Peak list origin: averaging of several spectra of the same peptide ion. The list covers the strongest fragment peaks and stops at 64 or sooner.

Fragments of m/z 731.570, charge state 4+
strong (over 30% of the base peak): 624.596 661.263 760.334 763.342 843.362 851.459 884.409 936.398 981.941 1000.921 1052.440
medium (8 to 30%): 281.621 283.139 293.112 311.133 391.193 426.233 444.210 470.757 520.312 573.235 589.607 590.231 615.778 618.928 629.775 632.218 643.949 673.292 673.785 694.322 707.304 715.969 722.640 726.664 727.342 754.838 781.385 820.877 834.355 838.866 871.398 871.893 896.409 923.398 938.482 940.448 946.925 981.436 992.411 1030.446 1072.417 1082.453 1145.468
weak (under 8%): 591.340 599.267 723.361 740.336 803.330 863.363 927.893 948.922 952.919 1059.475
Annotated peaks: 781.385 = y7 | 391.193 = y7 2+ | 896.409 = y8 | 1059.475 = y9 | 763.342 = y13 2+ | 843.362 = y14 2+ | 936.398 = y15 2+ | 624.596 = y15 3+ | 1000.921 = y16 2+ | 1082.453 = y17 2+ | 707.304 = y23 4+ | 283.139 = b3 | 590.231 = b5 | 661.263 = b6 | 760.334 = b7 | 923.398 = b8 | 1052.440 = b9 | 754.838 = y13-NH3 2+ | 834.355 = y14-H2O 2+ | 927.893 = y15-NH3 2+ | 992.411 = y16-NH3 2+ | 293.112 = internal-YE
Interpretation: PGQC[Carbamidomethyl]FAVYEWC[Carbamidomethyl]ITDHYDPNNATHK [90%]
Modifications: carbamidomethylation on C4 and carbamidomethylation on C11; Share of listed intensity explained: 47%; Cleavages seen: 12 of 23; Order taken from the database: G2-Q3, C4-F5, I12-H15, P18-K24

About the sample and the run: Material from Zea mays was analysed. MS/MS fragmentation: CID.